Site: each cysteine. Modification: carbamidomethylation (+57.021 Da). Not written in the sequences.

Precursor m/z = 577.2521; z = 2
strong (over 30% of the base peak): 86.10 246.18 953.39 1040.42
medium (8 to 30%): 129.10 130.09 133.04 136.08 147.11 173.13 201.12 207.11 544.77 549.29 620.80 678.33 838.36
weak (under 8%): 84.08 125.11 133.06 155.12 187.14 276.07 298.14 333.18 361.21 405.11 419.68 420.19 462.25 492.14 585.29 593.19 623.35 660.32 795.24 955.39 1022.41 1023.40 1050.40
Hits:
1) LSDCESTDVK (90%)
Modifications: only the fixed ones | Theoretical neutral mass: 1152.4969 Da | Error: -6.3 ppm | Share of listed intensity explained: 83% | Bond coverage: 9 of 9 | Protein match: Probable helicase senataxin (SETX, Q7Z333) | Position in protein: 1365-1374 | Protein's organism: Homo sapiens | Observed mass: 1152.490 Da | Order not fixed by the main ion series: none
Peaks accounted for:
84.08  immonium K-NH3
86.10  immonium L/I
129.10  y1-H2O
130.09  y1-NH3
133.04  immonium C(cam)
147.11  y1
173.13  a2
201.12  b2
246.18  y2
276.07  internal DC
298.14  b3-H2O
361.21  y3
405.11  internal DCE
419.68  y7^2
420.19  y7^2 13C
462.25  y4
492.14  internal SDCE
549.29  y5
660.32  y6-H2O
678.33  y6
838.36  y7
953.39  y8
1022.41  y9-H2O
1023.40  y9-NH3
1040.42  y9

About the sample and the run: The analysed material came from Homo sapiens. Recorded for this sample: strain: U2OS; treatment: hydroxyurea; time: 24 h; extract: His10-SUMO-2 conjugate purification (denaturing). Proteolytic enzyme: trypsin. Frag. method: HCD.